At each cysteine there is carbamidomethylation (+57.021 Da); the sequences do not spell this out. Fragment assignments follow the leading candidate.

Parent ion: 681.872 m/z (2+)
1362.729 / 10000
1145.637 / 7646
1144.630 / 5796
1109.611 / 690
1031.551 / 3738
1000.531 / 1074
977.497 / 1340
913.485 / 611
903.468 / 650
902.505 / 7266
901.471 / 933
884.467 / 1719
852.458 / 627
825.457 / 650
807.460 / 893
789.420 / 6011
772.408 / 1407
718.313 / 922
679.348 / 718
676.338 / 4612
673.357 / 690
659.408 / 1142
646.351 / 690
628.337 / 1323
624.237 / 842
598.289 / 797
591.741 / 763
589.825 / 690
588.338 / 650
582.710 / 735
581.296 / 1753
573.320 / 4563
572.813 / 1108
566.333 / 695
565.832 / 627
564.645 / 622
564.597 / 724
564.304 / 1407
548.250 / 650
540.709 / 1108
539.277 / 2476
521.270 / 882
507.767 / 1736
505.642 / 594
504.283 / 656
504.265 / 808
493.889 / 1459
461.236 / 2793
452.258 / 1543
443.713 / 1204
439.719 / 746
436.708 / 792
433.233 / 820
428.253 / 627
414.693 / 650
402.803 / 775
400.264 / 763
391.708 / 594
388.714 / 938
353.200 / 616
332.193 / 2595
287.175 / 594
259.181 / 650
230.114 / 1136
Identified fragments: 332.193 b3, 461.236 b4, 507.767 y8-NH3 2+, 521.270 y4-H2O, 539.277 y4, 564.304 y9-NH3 2+, 572.813 y9 2+, 646.351 y10 2+, 673.357 precursor-NH3 2+, 676.338 y5, 789.420 y6, 902.505 y7, 1031.551 y8, 1144.630 y9, 1145.637 y9 iso1, 1362.729 precursor
Proposed sequence: AFLEILHTYQK (prob. 99%)
Mods: none | Calculated mass: 1361.7343 Da | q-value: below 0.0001 | From protein: Paired amphipathic helix protein Sin3a (SIN3A, F1MTR3) | Organism: Bos taurus

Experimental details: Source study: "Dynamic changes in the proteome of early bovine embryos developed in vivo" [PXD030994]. The sample comes from Bos taurus. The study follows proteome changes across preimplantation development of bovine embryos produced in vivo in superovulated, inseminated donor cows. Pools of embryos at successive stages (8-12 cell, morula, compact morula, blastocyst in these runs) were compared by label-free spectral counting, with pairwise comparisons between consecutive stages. Conditions of this sample: strain: Holstein (donor dams); material: pooled embryos; setting: developed in vivo; time: blastocyst. Digested with trypsin. Spectra from timsTOF Pro.